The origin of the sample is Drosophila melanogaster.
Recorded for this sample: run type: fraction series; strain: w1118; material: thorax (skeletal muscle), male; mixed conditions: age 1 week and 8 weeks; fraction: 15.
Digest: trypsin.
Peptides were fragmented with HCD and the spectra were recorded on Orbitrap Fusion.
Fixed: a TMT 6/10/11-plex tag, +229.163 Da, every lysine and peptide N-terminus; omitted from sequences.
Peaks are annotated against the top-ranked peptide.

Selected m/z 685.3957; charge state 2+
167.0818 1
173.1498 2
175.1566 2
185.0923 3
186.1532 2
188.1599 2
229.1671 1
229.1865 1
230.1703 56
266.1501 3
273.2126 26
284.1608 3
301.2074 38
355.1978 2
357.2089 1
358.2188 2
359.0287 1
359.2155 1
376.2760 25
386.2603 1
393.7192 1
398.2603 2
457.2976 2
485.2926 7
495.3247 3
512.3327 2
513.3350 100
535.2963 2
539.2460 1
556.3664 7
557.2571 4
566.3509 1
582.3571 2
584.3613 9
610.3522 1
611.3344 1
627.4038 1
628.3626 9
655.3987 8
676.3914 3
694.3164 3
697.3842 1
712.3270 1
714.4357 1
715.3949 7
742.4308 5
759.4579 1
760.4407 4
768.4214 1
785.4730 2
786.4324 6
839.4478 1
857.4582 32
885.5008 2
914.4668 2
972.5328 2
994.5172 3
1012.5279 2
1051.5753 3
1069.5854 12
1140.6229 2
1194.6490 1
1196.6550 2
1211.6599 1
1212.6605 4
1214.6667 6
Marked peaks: [(376.2760, "y1"), (513.3350, "y2"), (628.3626, "y3"), (715.3949, "y4"), (786.4324, "y5"), (393.7192, "y5^2"), (885.5008, "y6"), (972.5328, "y7"), (1069.5854, "y8"), (535.2963, "y8^2"), (301.2074, "b1"), (398.2603, "b2"), (485.2926, "b3"), (584.3613, "b4"), (655.3987, "b5"), (742.4308, "b6"), (857.4582, "b7"), (994.5172, "b8"), (495.3247, "y2-H2O"), (610.3522, "y3-H2O"), (611.3344, "y3-NH3"), (697.3842, "y4-H2O"), (768.4214, "y5-H2O"), (1051.5753, "y8-H2O"), (566.3509, "b4-H2O"), (839.4478, "b7-H2O"), (273.2126, "a1"), (457.2976, "a3"), (556.3664, "a4"), (627.4038, "a5"), (714.4357, "a6"), (676.3914, "prec-H2O^2"), (167.0818, "internal PS-H2O"), (185.0923, "internal PS"), (266.1501, "internal PSV-H2O"), (284.1608, "internal PSV"), (355.1978, "internal PSVA"), (557.2571, "internal PSVASD"), (230.1703, "cleaved tag")]
Interpretation: APSVASDHK [99%]
Formula: C54[13C]8H102N14[15N]2O18
Calculated monoisotopic mass: 1368.7767 Da
Error: +0.1 ppm
Explained intensity: 88%
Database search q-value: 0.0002
From protein: Flightin (fln, P35554)
Residues: 33-41
Residues whose order the peaks leave open: none